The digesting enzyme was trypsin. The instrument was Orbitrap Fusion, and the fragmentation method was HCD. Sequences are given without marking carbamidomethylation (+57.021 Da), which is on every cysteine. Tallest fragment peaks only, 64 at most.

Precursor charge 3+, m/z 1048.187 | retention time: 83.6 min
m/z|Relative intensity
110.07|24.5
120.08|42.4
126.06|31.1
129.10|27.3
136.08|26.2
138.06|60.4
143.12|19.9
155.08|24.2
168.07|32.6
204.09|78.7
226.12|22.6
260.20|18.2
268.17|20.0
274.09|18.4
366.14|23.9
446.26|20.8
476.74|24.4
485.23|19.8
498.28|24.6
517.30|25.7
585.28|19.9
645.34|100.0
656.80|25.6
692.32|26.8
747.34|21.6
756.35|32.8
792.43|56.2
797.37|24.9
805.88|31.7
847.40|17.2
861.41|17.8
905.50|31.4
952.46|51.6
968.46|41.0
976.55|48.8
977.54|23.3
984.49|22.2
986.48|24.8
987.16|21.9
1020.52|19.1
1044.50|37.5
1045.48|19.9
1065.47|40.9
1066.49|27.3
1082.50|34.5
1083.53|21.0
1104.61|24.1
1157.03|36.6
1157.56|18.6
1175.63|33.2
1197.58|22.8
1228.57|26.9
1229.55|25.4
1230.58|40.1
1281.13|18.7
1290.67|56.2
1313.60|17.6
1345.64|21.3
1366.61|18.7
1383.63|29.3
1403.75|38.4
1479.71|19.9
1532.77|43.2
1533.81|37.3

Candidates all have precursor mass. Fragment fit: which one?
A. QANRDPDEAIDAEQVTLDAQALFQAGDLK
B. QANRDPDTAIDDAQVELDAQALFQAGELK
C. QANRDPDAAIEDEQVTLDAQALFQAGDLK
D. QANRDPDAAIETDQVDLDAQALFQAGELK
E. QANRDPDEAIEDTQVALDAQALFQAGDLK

The answer is B. How many b and y ions does each candidate match? 3 for A, 19 for B, 3 for C, 12 for D and 3 for E.

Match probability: 90%
Identified fragments:
260.20  y2
446.26  y4
517.30  y5
792.43  y7
905.50  y8
976.55  y9
1104.61  y10
1175.63  y11
1290.67  y12
1403.75  y13
1532.77  y14
585.28  b5
797.37  b7
1082.50  b10
656.80  b12^2
1383.63  b13
692.32  b13^2
756.35  b14^2
805.88  b15^2
129.10  y1-H2O
1366.61  b13-NH3
747.34  b14-H2O^2
861.41  b16-H2O^2
120.08  F immonium